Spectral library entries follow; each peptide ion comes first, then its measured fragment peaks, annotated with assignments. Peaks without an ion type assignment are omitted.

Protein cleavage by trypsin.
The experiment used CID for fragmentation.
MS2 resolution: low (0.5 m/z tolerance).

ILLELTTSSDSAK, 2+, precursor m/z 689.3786
(199.22 36) <a2>
(227.24 121) <b2>
(305.31 53) <y3>
(340.44 77) <b3>
(420.36 66) <y4>
(441.30 74) <a4>
(451.36 63) <b4-H2O>
(469.36 324) <b4>
(470.37 57) <b4 13C>
(507.32 196) <y5>
(554.39 144) <a5>
(564.48 37) <b5-H2O>
(594.31 123) <y6>
(595.32 64) <y6 13C>
(695.39 264) <y7>
(696.39 70) <y7 13C>
(766.47 111) <b7-H2O>
(767.51 45) <b7-H2O 13C>
(778.42 40) <y8-H2O>
(784.61 35) <b7>
(796.44 1000) <y8>
(797.46 272) <y8 13C>
(853.71 28) <b8-H2O>
(871.48 31) <b8>
(891.57 84) <y9-H2O>
(892.62 44) <y9-H2O 13C>
(909.53 640) <y9>
(910.53 196) <y9 13C>
(1020.59 82) <y10-H2O>
(1038.51 368) <y10>
(1039.51 168) <y10 13C>
(1133.61 46) <y11-H2O>
(1134.65 48) <y11-NH3>
(1151.64 520) <y11>
(1152.62 259) <y11 13C>
Conf.: 99%

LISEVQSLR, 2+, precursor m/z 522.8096
(175.11 22) <y1>
(199.20 161) <a2>
(227.18 119) <b2>
(288.27 55) <y2>
(314.29 21) <b3>
(366.27 21) <y6²⁺>
(375.31 110) <y3>
(376.39 23) <y3 13C>
(542.32 31) <b5>
(602.38 143) <y5>
(603.37 25) <y5 13C>
(653.39 18) <b6-NH3>
(670.36 50) <b6>
(731.42 72) <y6>
(757.35 21) <b7>
(800.50 30) <y7-H2O>
(818.49 1000) <y7>
(819.48 194) <y7 13C>
Conf.: 99%